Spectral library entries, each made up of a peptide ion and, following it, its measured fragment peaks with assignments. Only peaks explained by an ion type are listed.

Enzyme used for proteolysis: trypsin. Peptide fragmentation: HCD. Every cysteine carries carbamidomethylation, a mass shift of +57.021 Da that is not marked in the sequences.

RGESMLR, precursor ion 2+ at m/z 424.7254
60.045 6 immonium S
84.045 14 immonium E-H2O
86.097 100 immonium L/I
102.055 8 immonium E
104.053 19 immonium M
112.087 15 immonium R-NH3
157.108 6 y1-H2O
158.092 21 y1-NH3
175.119 71 y1
271.176 7 y2-NH3
343.173 5 b3
416.210 47 parent-NH3²⁺
430.205 6 b4
506.277 7 y4
533.250 7 a5
561.245 21 b5
646.334 9 a6
674.332 10 b6
692.339 14 y6
Reliability: 0.98

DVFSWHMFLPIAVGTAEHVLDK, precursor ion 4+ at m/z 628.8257
183.149 29 internal LP-CO
187.108 100 a2
211.144 15 internal LP
215.103 20 b2
262.141 9 y2
282.181 17 internal PIA
375.224 7 y3
381.252 3 internal PIAV
416.175 4 internal HMF
437.216 4 internal AEHV
450.586 8 y13³⁺
456.744 4 y8²⁺
465.246 3 internal HVLD
474.294 5 y4
476.250 5 y9-H2O²⁺
485.255 9 y9²⁺
525.787 5 y10-H2O²⁺
529.258 6 internal HMFL
534.788 8 y10²⁺
558.248 4 internal FSWH
570.307 8 y11²⁺
611.351 13 y5
626.847 3 y12²⁺
675.373 5 y13²⁺
740.396 9 y6
772.333 8 b6
811.434 13 y7
903.386 8 b7
912.480 8 y8
951.473 11 b17²⁺
969.500 43 y9
1068.568 14 y10
1139.609 21 y11
1163.532 7 b9
Reliability: 0.99